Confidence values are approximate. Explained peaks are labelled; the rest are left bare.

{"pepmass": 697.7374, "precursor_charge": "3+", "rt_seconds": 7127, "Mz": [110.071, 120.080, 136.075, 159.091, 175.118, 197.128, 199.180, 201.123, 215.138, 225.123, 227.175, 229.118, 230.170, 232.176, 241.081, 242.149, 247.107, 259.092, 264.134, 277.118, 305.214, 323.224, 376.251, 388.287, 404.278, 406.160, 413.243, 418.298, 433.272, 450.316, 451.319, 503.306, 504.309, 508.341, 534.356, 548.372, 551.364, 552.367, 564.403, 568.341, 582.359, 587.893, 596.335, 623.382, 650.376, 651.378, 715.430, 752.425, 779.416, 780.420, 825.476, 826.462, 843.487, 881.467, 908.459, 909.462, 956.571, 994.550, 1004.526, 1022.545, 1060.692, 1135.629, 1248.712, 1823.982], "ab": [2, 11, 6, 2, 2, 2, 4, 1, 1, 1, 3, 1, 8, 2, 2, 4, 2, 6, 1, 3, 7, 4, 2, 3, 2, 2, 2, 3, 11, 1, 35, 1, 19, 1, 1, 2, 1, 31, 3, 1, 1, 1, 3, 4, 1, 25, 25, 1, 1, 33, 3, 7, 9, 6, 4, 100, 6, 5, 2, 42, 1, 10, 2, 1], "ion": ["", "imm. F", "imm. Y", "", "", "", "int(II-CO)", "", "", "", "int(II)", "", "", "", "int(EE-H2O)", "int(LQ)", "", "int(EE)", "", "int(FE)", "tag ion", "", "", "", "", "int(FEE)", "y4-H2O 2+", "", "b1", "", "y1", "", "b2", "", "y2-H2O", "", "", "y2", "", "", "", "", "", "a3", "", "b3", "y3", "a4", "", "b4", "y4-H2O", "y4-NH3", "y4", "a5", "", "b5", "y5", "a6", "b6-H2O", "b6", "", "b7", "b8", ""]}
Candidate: (tmtpro)-QAFEEIILQYTK(tmtpro)
Match confidence: 99%
Formula: C85[13C]14H157N17[15N]4O27
Intensity explained: 87%
Measured neutral mass: 2090.190 Da

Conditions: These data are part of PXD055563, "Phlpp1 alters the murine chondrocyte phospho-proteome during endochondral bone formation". The sample was prepared from Mus musculus. Sample details: material: chondrocytes; extract: total protein (unenriched); fraction: 12. Proteins were cut into peptides with trypsin. What were the spectra measured on? Orbitrap Fusion Lumos.